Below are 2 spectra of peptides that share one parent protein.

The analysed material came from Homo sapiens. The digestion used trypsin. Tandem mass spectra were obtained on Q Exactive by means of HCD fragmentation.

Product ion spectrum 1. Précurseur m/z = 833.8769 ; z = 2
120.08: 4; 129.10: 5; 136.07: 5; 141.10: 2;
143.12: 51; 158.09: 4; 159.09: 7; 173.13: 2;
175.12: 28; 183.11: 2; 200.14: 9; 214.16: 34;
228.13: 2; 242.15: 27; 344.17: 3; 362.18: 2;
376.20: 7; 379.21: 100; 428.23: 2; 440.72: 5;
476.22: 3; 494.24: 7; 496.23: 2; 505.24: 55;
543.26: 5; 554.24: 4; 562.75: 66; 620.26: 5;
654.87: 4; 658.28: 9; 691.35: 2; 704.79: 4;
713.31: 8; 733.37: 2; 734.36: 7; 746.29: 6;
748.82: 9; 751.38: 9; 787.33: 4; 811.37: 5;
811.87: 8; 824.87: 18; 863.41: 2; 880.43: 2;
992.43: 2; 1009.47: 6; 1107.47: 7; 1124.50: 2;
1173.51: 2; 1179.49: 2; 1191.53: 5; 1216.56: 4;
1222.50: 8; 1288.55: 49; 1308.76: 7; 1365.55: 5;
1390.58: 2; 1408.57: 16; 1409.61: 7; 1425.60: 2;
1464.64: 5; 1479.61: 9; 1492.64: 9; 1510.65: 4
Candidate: [Carbamidomethyl]-IAWDDEETRDGFR (85%) / anything else (15%)
Matched peaks: y1 (175.12), y3 (379.21), y4 (494.24), y6 (751.38), y6^2+ (376.20), y7 (880.43), y7^2+ (440.72), y8 (1009.47), y8^2+ (505.24), y9 (1124.50), y9^2+ (562.75), y10^2+ (620.26), y11 (1425.60), y11^2+ (713.31), y12^2+ (748.82), b2 (242.15), b3 (428.23), b4 (543.26), b5 (658.28), b6 (787.33), b9 (1173.51), b10 (1288.55), b12 (1492.64), y1-NH3 (158.09), y3-NH3 (362.18), y4-H2O (476.22), y6-H2O (733.37), y6-NH3 (734.36), y7-NH3 (863.41), y8-NH3 (992.43), y8-H2O^2+ (496.23), y9-NH3 (1107.47), y9-NH3^2+ (554.24), y10-NH3 (1222.50), y11-NH3 (1408.57), y11-NH3^2+ (704.79), y12-NH3 (1479.61), a1 (143.12), a2 (214.16), a12 (1464.64), precursor-H2O^2+ (824.87), Imm-F (120.08), Imm-W (159.09)

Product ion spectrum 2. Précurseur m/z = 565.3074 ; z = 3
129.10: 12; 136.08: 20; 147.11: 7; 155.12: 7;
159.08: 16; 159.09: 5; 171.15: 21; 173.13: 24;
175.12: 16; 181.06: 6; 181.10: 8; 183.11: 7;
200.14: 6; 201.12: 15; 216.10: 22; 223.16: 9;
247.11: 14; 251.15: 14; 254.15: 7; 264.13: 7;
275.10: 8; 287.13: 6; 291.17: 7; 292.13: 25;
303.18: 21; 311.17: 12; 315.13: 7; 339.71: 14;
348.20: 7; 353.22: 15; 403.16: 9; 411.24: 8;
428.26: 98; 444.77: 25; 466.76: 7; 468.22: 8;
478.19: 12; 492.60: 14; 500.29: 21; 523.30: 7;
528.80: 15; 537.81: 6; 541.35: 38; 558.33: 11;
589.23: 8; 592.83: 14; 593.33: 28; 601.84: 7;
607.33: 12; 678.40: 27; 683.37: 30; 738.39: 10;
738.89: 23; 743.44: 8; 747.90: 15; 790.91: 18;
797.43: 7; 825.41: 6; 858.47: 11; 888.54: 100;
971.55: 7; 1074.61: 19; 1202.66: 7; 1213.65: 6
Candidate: LSQYQE[Carbamidomethyl]PLHLPGVR (90%)
Matched peaks: y1 (175.12), y4 (428.26), y5 (541.35), y6 (678.40), y6^2+ (339.71), y8 (888.54), y8^2+ (444.77), y9 (1074.61), y9^2+ (537.81), y10 (1202.66), y10^2+ (601.84), y11^2+ (683.37), y13^2+ (790.91), b2 (201.12), y4-NH3 (411.24), y9-H2O^2+ (528.80), y10-H2O^2+ (592.83), y10-NH3^2+ (593.33), y12-H2O^2+ (738.39), y12-NH3^2+ (738.89), b2-H2O (183.11), b3-H2O (311.17), a2 (173.13), int. SQ (216.10), int. LH-CO (223.16), int. LH (251.15), int. PGV (254.15), int. QY-CO (264.13), int. QE[Carbamidomethyl]-CO (287.13), int. QY (292.13), int. QE[Carbamidomethyl] (315.13), int. PLH (348.20), int. YQE[Carbamidomethyl] (478.19), Imm-Y (136.08)

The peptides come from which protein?
Propionyl-CoA carboxylase alpha chain, mitochondrial (PCCA, P05165).

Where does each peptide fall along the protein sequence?
IAWDDEETRDGFR (231-243), LSQYQEPLHLPGVR (417-430).

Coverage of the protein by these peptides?
27 of 728 residues covered (4%).